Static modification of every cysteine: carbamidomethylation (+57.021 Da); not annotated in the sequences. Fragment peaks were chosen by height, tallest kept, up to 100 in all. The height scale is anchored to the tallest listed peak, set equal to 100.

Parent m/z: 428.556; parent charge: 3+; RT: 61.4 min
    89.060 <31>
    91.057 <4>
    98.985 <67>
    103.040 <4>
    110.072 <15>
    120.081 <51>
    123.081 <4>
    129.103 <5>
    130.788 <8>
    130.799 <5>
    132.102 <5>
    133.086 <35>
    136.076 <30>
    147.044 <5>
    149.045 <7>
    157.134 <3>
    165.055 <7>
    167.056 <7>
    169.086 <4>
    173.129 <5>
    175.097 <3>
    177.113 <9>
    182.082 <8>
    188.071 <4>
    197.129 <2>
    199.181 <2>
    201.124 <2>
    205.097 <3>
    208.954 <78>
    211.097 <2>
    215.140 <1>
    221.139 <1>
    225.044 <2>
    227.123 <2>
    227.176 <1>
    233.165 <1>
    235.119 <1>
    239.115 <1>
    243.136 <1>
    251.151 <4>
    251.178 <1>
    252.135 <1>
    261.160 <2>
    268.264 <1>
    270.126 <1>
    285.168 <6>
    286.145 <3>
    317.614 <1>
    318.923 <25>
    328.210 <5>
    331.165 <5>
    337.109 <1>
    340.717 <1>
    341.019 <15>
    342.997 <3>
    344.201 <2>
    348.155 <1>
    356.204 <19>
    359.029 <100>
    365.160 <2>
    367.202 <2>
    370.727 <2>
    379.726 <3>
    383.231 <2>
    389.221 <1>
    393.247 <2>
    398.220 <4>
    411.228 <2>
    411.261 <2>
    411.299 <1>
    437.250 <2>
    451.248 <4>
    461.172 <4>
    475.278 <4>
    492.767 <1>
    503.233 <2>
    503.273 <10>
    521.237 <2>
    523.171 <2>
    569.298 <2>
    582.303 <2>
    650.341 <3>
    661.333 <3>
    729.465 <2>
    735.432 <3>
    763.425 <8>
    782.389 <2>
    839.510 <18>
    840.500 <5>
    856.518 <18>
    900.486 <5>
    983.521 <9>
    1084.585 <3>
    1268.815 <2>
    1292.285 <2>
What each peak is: 182.082 [y1], 521.237 [y4], 285.168 [b2], 356.204 [b3], 503.273 [b4], 650.341 [b5], 763.425 [b6], 900.486 [b7], 243.136 [b4-H2O²⁺], 983.521 [b8-H2O], 328.210 [a3], 475.278 [a4], 735.432 [a6], 398.220 [int FLH], 110.072 [immonium H], 120.081 [immonium F], 136.076 [immonium Y]
First choice: RQAFFLHTTY
How sure: 99%
Next best: none close
PTMs: none
Formula: C61H86N16O15
Explained intensity: 24%
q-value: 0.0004
Measured neutral mass: 1282.646 Da

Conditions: Species of origin: Homo sapiens. Recorded for this sample: strain: Fibro-iPSC; material: cells; treatment: interferon gamma; dose: 40 ng/mL; time: 72 hours; extract: MHC class I immunoprecipitation (W6/32). Keep in mind that nobody digested this sample with a protease before measuring it. Note that the instrument was Q Exactive HF.